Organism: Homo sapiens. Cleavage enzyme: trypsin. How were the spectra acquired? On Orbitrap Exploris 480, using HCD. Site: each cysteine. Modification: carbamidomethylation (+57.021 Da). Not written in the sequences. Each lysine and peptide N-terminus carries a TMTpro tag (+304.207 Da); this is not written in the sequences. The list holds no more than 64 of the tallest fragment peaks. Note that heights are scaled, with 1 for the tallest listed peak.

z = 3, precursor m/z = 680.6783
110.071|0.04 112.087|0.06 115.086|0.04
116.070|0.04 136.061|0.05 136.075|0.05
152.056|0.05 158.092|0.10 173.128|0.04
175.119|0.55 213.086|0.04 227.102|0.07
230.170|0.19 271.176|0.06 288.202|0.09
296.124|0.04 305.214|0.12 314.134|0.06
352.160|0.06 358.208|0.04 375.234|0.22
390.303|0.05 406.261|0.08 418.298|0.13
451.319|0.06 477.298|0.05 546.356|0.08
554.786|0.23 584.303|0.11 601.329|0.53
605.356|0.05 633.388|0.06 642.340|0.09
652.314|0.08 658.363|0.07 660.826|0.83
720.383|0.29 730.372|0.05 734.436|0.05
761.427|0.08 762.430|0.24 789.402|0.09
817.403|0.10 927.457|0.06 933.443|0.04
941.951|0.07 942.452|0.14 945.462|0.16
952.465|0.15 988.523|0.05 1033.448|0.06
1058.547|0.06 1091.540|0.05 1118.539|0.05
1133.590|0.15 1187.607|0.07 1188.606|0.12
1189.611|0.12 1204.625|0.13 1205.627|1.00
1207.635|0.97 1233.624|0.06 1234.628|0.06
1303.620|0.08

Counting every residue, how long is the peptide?
14 amino acid residues.

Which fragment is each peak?
660.83,y10++
175.12,y1
720.38,b4
554.79,y8++
952.47,y7
305.21,tag ion
158.09,y1-NH3
789.40,y6
288.20,y2
652.31,y10-NH3++
406.26,b1
1303.62,y10-NH3
658.36,y5
112.09,imm. R-NH3
1234.63,b8-H2O M+1
271.18,y2-NH3
1233.62,b8-H2O
136.08,imm. Y
477.30,b2
605.36,b3
1091.54,y8-NH3

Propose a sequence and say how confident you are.
TAQDPDRYMQQNIR
P(correct): 0.99

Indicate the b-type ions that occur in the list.
b1, b2, b3 and b4.

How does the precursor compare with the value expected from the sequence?
Computed m/z 680.6799, giving -2.4 ppm error.

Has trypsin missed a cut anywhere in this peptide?
Yes, 1: after R7.